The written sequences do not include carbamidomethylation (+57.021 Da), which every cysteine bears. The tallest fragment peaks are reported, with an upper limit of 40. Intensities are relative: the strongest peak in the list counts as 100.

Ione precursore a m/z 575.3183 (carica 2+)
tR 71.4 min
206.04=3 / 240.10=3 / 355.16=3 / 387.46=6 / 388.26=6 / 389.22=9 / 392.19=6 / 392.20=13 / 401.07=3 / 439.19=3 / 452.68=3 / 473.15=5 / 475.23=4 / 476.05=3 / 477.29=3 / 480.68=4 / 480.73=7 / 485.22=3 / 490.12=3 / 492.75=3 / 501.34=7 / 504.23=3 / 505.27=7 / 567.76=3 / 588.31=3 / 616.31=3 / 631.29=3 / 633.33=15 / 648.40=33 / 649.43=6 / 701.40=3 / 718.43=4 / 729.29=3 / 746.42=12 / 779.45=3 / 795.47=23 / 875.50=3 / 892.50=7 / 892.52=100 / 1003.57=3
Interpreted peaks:
240.10,b2-H2O
355.16,b3
388.26,y3
389.22,int. FLQ
392.20,int. PFF
501.34,y4
631.29,b5-H2O
633.33,int. PFFLQ
648.40,y5
746.42,int. PFFLQL
795.47,y6
875.50,y7-NH3
892.52,y7
1003.57,y8-NH3
Match: EQPFFLQLK (99%)
Mods: none | Elemental formula: C56H84N12O14 | Calculated monoisotopic mass: 1148.6230 Da | Error: -0.8 ppm | Intensity explained: 70% | Cleavages seen: 5 of 8 | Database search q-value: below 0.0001 | Protein match: CMP-N-acetylneuraminate-beta-galactosamide-alpha-2,3-sialyltransferase 4 (ST3GAL4, A0AAA9TT54) | Protein positions: 157-165 | Measured neutral mass: 1148.622 Da | Residues the ladder does not order: E1-Q2, Q7-K9

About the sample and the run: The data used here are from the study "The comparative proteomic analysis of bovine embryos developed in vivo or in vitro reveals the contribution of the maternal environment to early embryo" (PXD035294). The sample is from Bos taurus. Experimental condition: material: pool of 4 embryos; time: 4-6 cell stage. Proteins were cut into peptides with trypsin. Acquired on timsTOF.